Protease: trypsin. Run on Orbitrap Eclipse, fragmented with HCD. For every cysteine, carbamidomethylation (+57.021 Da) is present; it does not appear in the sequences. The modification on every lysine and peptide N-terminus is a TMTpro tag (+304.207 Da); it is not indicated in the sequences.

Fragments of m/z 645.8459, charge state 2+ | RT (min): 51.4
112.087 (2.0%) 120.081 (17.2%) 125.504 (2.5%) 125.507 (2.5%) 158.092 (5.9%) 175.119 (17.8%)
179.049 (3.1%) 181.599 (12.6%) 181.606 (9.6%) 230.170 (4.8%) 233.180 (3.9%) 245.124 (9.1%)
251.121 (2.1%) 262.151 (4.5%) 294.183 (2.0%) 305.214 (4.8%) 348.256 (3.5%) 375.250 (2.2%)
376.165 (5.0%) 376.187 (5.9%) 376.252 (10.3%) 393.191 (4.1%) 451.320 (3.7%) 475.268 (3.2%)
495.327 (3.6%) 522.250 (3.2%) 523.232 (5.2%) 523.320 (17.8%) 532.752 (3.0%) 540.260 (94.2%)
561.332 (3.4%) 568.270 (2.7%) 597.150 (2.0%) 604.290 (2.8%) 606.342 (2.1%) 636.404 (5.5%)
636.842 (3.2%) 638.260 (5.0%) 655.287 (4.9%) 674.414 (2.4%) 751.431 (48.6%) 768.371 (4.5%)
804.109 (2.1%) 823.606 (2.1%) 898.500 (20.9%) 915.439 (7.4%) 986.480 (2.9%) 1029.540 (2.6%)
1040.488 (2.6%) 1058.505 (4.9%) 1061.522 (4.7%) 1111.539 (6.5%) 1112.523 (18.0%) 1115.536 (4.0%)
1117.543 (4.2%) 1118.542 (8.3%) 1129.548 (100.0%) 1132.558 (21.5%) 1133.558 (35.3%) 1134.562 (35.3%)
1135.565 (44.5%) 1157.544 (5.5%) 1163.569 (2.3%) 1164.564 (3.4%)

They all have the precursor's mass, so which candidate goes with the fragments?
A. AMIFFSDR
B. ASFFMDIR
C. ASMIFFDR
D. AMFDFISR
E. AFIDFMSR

E, AFIDFMSR. The number of matched b and y ions is 3 for A, 3 for B, 3 for C, 5 for D and 13 for E.

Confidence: 99%
Explained peaks:
- 175.119: y1
- 262.151: y2
- 393.191: y3
- 540.260: y4
- 655.287: y5
- 768.371: y6
- 915.439: y7
- 376.252: b1
- 523.320: b2
- 636.404: b3
- 751.431: b4
- 898.500: b5
- 1029.540: b6
- 158.092: y1-NH3
- 245.124: y2-NH3
- 376.165: y3-NH3
- 522.250: y4-H2O
- 523.232: y4-NH3
- 638.260: y5-NH3
- 348.256: a1
- 495.327: a2
- 636.842: prec-H2O 2+
- 376.187: internal FID
- 112.087: imm(R-NH3)
- 120.081: imm(F)
- 305.214: intact tag